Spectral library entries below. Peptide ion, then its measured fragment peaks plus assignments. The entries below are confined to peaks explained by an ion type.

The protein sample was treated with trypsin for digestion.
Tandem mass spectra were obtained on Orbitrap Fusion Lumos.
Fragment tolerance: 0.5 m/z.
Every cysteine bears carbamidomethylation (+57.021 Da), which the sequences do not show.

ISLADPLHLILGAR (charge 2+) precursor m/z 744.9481
mz:110.13 | RelativeIntensity:0.03 | annotation:imm. H
mz:173.16 | RelativeIntensity:0.12 | annotation:a2
mz:175.17 | RelativeIntensity:0.07 | annotation:y1
mz:183.19 | RelativeIntensity:0.08 | annotation:b2-H2O
mz:201.17 | RelativeIntensity:0.27 | annotation:b2
mz:246.24 | RelativeIntensity:0.02 | annotation:y2
mz:296.27 | RelativeIntensity:0.30 | annotation:b3-H2O
mz:303.28 | RelativeIntensity:0.12 | annotation:y3
mz:314.28 | RelativeIntensity:0.09 | annotation:b3
mz:357.29 | RelativeIntensity:0.03 | annotation:a4
mz:385.33 | RelativeIntensity:0.06 | annotation:b4
mz:390.33 | RelativeIntensity:0.22 | annotation:y7^2+
mz:416.32 | RelativeIntensity:0.16 | annotation:y4
mz:417.43 | RelativeIntensity:0.01 | annotation:y4 isotope
mz:446.93 | RelativeIntensity:0.03 | annotation:y8^2+
mz:472.34 | RelativeIntensity:0.03 | annotation:a5
mz:482.31 | RelativeIntensity:0.04 | annotation:b5-H2O
mz:495.42 | RelativeIntensity:0.66 | annotation:y9^2+
mz:500.31 | RelativeIntensity:0.11 | annotation:b5
mz:529.42 | RelativeIntensity:0.23 | annotation:y5
mz:530.28 | RelativeIntensity:0.02 | annotation:y5 isotope
mz:552.94 | RelativeIntensity:0.20 | annotation:y10^2+
mz:588.46 | RelativeIntensity:0.19 | annotation:y11^2+
mz:597.41 | RelativeIntensity:0.03 | annotation:b6
mz:642.49 | RelativeIntensity:0.28 | annotation:y6
mz:643.51 | RelativeIntensity:0.02 | annotation:y6 isotope
mz:644.91 | RelativeIntensity:0.28 | annotation:y12^2+
mz:679.50 | RelativeIntensity:0.03 | annotation:y13-H2O^2+
mz:688.52 | RelativeIntensity:0.43 | annotation:y13^2+
mz:710.47 | RelativeIntensity:0.03 | annotation:b7
mz:736.10 | RelativeIntensity:0.09 | annotation:prec-H2O^2+
mz:779.55 | RelativeIntensity:0.33 | annotation:y7
mz:780.52 | RelativeIntensity:0.03 | annotation:y7 isotope
mz:819.50 | RelativeIntensity:0.03 | annotation:a8
mz:847.46 | RelativeIntensity:0.06 | annotation:b8
mz:892.61 | RelativeIntensity:0.09 | annotation:y8
mz:960.56 | RelativeIntensity:0.06 | annotation:b9
mz:972.67 | RelativeIntensity:0.02 | annotation:y9-NH3
mz:989.64 | RelativeIntensity:1.00 | annotation:y9
mz:990.64 | RelativeIntensity:0.13 | annotation:y9 isotope
mz:1073.58 | RelativeIntensity:0.05 | annotation:b10
mz:1104.64 | RelativeIntensity:0.29 | annotation:y10
mz:1105.62 | RelativeIntensity:0.04 | annotation:y10 isotope
mz:1175.69 | RelativeIntensity:0.19 | annotation:y11
mz:1176.75 | RelativeIntensity:0.04 | annotation:y11 isotope
mz:1186.75 | RelativeIntensity:0.02 | annotation:b11
mz:1288.76 | RelativeIntensity:0.04 | annotation:y12
Conf.: 0.98

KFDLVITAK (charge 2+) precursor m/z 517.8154
mz:120.16 | RelativeIntensity:0.21 | annotation:imm. F
mz:129.20 | RelativeIntensity:1.00 | annotation:y1-H2O
mz:147.15 | RelativeIntensity:0.36 | annotation:y1
mz:200.23 | RelativeIntensity:0.10 | annotation:y2-H2O
mz:218.22 | RelativeIntensity:0.27 | annotation:y2
mz:258.23 | RelativeIntensity:0.07 | annotation:b2-H2O
mz:266.21 | RelativeIntensity:0.09 | annotation:y5^2+
mz:276.25 | RelativeIntensity:0.11 | annotation:b2
mz:319.29 | RelativeIntensity:0.34 | annotation:y3
mz:373.20 | RelativeIntensity:0.06 | annotation:b3-H2O
mz:374.25 | RelativeIntensity:0.07 | annotation:b3-NH3
mz:391.29 | RelativeIntensity:0.11 | annotation:b3
mz:432.31 | RelativeIntensity:0.19 | annotation:y4
mz:487.35 | RelativeIntensity:0.07 | annotation:b4-NH3
mz:504.29 | RelativeIntensity:0.08 | annotation:b4
mz:508.72 | RelativeIntensity:0.11 | annotation:prec-H2O^2+
mz:531.39 | RelativeIntensity:0.11 | annotation:y5
mz:603.40 | RelativeIntensity:0.13 | annotation:b5
mz:644.44 | RelativeIntensity:0.16 | annotation:y6
mz:645.26 | RelativeIntensity:0.07 | annotation:y6 isotope
mz:716.39 | RelativeIntensity:0.07 | annotation:b6
mz:759.46 | RelativeIntensity:0.48 | annotation:y7
mz:760.43 | RelativeIntensity:0.08 | annotation:y7 isotope
mz:906.57 | RelativeIntensity:0.55 | annotation:y8
mz:907.52 | RelativeIntensity:0.07 | annotation:y8 isotope
Conf.: 0.99

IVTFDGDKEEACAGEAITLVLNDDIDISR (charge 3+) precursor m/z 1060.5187
mz:175.06 | RelativeIntensity:0.40 | annotation:y1
mz:185.13 | RelativeIntensity:0.61 | annotation:a2
mz:213.22 | RelativeIntensity:0.55 | annotation:b2
mz:262.08 | RelativeIntensity:0.31 | annotation:y2
mz:314.24 | RelativeIntensity:0.49 | annotation:b3
mz:375.25 | RelativeIntensity:0.47 | annotation:y3
mz:490.19 | RelativeIntensity:0.45 | annotation:y4
mz:576.30 | RelativeIntensity:0.18 | annotation:b5
mz:603.43 | RelativeIntensity:0.24 | annotation:b11^2+ or y5
mz:701.35 | RelativeIntensity:0.15 | annotation:y6-NH3
mz:718.34 | RelativeIntensity:0.52 | annotation:y6
mz:747.41 | RelativeIntensity:0.27 | annotation:b14^2+
mz:802.81 | RelativeIntensity:0.18 | annotation:b15-H2O^2+
mz:812.00 | RelativeIntensity:0.48 | annotation:b15^2+
mz:833.45 | RelativeIntensity:0.36 | annotation:y7
mz:847.81 | RelativeIntensity:0.35 | annotation:b16^2+
mz:947.37 | RelativeIntensity:1.00 | annotation:y8
mz:948.40 | RelativeIntensity:0.54 | annotation:y8 isotope
mz:1134.60 | RelativeIntensity:0.15 | annotation:b10
mz:1159.49 | RelativeIntensity:0.60 | annotation:y10
mz:1160.58 | RelativeIntensity:0.31 | annotation:y10 isotope
mz:1272.57 | RelativeIntensity:0.18 | annotation:y11
mz:1273.48 | RelativeIntensity:0.17 | annotation:y11 isotope
mz:1373.65 | RelativeIntensity:0.20 | annotation:y12
Conf.: 0.99

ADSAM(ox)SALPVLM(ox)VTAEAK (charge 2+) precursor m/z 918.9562
mz:147.17 | RelativeIntensity:0.09 | annotation:y1
mz:218.30 | RelativeIntensity:0.16 | annotation:y2
mz:256.12 | RelativeIntensity:0.29 | annotation:b3-H2O
mz:274.21 | RelativeIntensity:0.18 | annotation:b3
mz:327.20 | RelativeIntensity:0.29 | annotation:b4-H2O
mz:329.24 | RelativeIntensity:0.11 | annotation:y3-H2O
mz:345.21 | RelativeIntensity:0.21 | annotation:b4
mz:347.32 | RelativeIntensity:0.11 | annotation:y3
mz:418.27 | RelativeIntensity:0.16 | annotation:y4
mz:464.24 | RelativeIntensity:0.15 | annotation:a5
mz:474.30 | RelativeIntensity:0.14 | annotation:b5-H2O
mz:492.26 | RelativeIntensity:0.27 | annotation:b5
mz:493.26 | RelativeIntensity:0.11 | annotation:b5 isotope
mz:519.29 | RelativeIntensity:0.30 | annotation:y5
mz:520.42 | RelativeIntensity:0.12 | annotation:y5 isotope
mz:561.27 | RelativeIntensity:0.20 | annotation:b6-H2O
mz:579.29 | RelativeIntensity:0.19 | annotation:b6
mz:618.38 | RelativeIntensity:0.16 | annotation:y6
mz:632.29 | RelativeIntensity:0.32 | annotation:b7-H2O
mz:650.31 | RelativeIntensity:0.23 | annotation:b7
mz:745.35 | RelativeIntensity:0.13 | annotation:b8-H2O
mz:763.53 | RelativeIntensity:0.11 | annotation:b8
mz:765.39 | RelativeIntensity:0.10 | annotation:y7
mz:878.53 | RelativeIntensity:0.17 | annotation:y8
mz:1074.63 | RelativeIntensity:1.00 | annotation:y10
mz:1187.62 | RelativeIntensity:0.13 | annotation:y11
Conf.: 0.99